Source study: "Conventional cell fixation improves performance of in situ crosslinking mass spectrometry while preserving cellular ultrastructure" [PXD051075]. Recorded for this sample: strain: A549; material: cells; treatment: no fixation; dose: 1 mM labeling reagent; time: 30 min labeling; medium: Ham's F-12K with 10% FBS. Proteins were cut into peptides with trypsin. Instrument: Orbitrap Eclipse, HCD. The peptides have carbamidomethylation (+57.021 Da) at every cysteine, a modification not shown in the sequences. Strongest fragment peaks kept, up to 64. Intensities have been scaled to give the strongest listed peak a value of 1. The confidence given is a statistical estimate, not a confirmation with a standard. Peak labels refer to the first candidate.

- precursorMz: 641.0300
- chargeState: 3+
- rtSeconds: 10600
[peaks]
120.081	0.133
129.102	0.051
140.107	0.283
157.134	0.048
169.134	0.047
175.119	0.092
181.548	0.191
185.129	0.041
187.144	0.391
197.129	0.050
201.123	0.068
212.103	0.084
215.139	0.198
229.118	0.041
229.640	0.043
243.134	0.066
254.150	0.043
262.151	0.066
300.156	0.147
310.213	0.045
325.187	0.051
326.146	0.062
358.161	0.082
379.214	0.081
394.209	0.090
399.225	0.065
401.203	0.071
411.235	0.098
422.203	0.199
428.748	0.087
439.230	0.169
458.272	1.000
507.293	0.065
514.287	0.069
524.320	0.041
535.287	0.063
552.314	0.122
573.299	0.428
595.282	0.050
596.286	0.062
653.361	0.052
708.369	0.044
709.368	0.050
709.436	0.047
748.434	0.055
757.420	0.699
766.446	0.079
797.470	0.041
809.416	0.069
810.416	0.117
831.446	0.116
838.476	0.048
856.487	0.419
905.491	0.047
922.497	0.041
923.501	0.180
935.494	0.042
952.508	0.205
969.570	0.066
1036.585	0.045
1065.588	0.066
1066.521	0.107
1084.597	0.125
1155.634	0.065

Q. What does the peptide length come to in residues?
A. It has 18 residues.

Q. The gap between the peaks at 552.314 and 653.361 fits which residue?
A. Difference 101.047, in line with threonine (T) (residue mass 101.048).

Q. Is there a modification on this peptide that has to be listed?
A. Yes, the following: propionylation on K13.

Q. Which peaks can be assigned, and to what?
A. 175.119 = y1, 262.151 = y2, 458.272 = y4, 229.640 = y4²⁺, 573.299 = y5, 757.420 = y6, 379.214 = y6²⁺, 856.487 = y7, 428.748 = y7²⁺, 969.570 = y8, 1084.597 = y9, 1155.634 = y10, 212.103 = b3, 326.146 = b4, 439.230 = b5, 552.314 = b6, 653.361 = b7, 766.446 = b8, 952.508 = b10, 1065.588 = b11, 838.476 = y7-H2O, 422.203 = b5-NH3, 535.287 = b6-NH3, 748.434 = b8-H2O, 411.235 = a5, 524.320 = a6, 157.134 = LA-CO internal, 169.134 = PV-CO internal, 185.129 = LA internal, 187.144 = IT-CO internal, 197.129 = PV internal, 201.123 = DI-CO internal, 215.139 = IT internal, 229.118 = DI internal, 300.156 = K[Propionyl]D internal, 325.187 = PNI internal, 399.225 = VK[Propionyl]D internal, 401.203 = TLAD internal

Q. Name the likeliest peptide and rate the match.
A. GGPNIITLADIVK[Propionyl]DPVSR [90%]

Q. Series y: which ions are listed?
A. y1, y2, y4, y5, y6, y7, y8, y9 and y10.